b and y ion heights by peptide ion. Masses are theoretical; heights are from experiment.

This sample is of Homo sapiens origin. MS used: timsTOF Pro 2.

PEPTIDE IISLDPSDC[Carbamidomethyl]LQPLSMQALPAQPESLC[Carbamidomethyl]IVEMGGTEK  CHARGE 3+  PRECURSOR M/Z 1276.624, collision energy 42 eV
[377.203,350] (y3)
[491.246,266] (y5)
[542.318,434] (b5)
[622.286,350] (y6)
[751.329,413] (y7)
[775.365,510] (y14++)
[841.430,329] (b8)
[850.398,657] (y8)
[923.440,1000] (y17++)
[1015.500,427] (y19++)
[1123.512,266] (y10)
[1145.050,503] (y21++)
[1188.566,126] (y22++)
[1242.604,301] (b11)
[1293.634,503] (y24++)
[1323.628,63] (y12)
[1539.772,168] (b14)
[1549.724,329] (y14)
[1551.734,406] (y28++)
[1643.777,427] (y30++)

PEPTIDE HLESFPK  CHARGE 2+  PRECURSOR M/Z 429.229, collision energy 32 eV
[244.166,369] (y2)
[251.150,1000] (b2)
[380.193,376] (b3)
[467.225,745] (b4)
[478.266,369] (y4)
[607.309,711] (y5)
[614.293,383] (b5)
[711.346,557] (b6)
[720.393,436] (y6)

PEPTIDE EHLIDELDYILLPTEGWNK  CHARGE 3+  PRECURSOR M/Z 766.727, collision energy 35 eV
[483.232,1000] (b8++)
[504.257,490] (y4)
[564.764,664] (b9++)
[608.304,471] (b5)
[734.347,836] (y6)
[734.390,423] (b12++)
[737.346,481] (b6)
[831.400,433] (y7)
[850.430,779] (b7)
[926.472,87] (b16++)
[944.484,615] (y8)
[965.457,192] (b8)
[1019.512,356] (b17++)
[1057.568,519] (y9)
[1128.521,500] (b9)
[1467.773,519] (b12)

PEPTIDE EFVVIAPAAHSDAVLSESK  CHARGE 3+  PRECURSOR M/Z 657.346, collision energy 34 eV
[277.118,288] (b2)
[363.187,374] (y3)
[376.187,554] (b3)
[450.219,561] (y4)
[536.767,439] (y10++)
[561.801,763] (b11++)
[563.304,396] (y5)
[572.286,460] (y11++)
[588.339,439] (b5)
[607.804,460] (y12++)
[656.331,921] (y13++)
[662.372,525] (y6)
[691.849,676] (y14++)
[748.391,1000] (y15++)
[797.925,532] (y16++)
[848.436,65] (y8)
[912.462,396] (b18++)
[920.994,353] (y18++)
[935.468,324] (y9)
[1072.527,381] (y10)
[1143.564,245] (y11)
[1214.601,396] (y12)
[1382.691,237] (y14)

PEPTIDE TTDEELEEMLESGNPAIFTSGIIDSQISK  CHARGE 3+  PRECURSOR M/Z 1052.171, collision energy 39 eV
[234.145,708] (y2)
[318.130,417] (b3)
[347.229,750] (y3)
[447.172,908] (b4)
[475.287,375] (y4)
[562.320,283] (y5)
[576.215,1000] (b5)
[648.346,642] (y12++)
[677.346,350] (y6)
[689.299,592] (b6)
[704.888,967] (y13++)
[788.933,750] (y15++)
[790.430,408] (y7)
[818.341,325] (b7)
[903.515,358] (y8)
[947.384,217] (b8)
[960.536,400] (y9)
[982.502,500] (y19++)
[1047.568,858] (y10)
[1078.424,867] (b9)
[1104.564,375] (y21++)
[1148.616,367] (y11)
[1191.509,242] (b10)
[1295.684,225] (y12)
[1320.551,525] (b11)
[1407.583,300] (b12)
[1408.768,75] (y13)

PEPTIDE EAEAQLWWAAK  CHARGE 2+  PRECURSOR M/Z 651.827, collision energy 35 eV
[218.150,428] (y2)
[289.187,669] (y3)
[330.130,464] (b3)
[475.266,1000] (y4)
[529.225,428] (b5)
[642.309,241] (b6)
[661.346,634] (y5)
[774.430,812] (y6)
[828.389,348] (b7)
[902.488,527] (y7)
[973.525,857] (y8)
[1102.568,366] (y9)

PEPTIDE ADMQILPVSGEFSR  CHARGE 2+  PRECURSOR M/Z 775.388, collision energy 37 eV
[318.112,544] (b3)
[446.170,363] (b4)
[559.254,450] (b5)
[595.283,479] (y5)
[672.339,64] (b6)
[682.315,427] (y6)
[878.437,1000] (y8)
[991.521,661] (y9)
[1104.605,53] (y10)

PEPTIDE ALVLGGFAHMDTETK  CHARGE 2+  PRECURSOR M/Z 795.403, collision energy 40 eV
[284.197,632] (b3)
[397.281,149] (b4)
[478.251,264] (y4)
[658.392,374] (b7)
[724.318,109] (y6)
[861.377,167] (y7)
[866.488,368] (b9)
[932.414,391] (y8)
[1136.504,109] (y10)
[1193.526,247] (y11)
[1306.610,1000] (y12)

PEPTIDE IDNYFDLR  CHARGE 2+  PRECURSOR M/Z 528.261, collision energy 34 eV
[288.203,840] (y2)
[403.230,588] (y3)
[550.298,479] (y4)
[713.362,437] (y5)
[827.405,336] (y6)
[881.404,849] (b7)
[942.432,1000] (y7)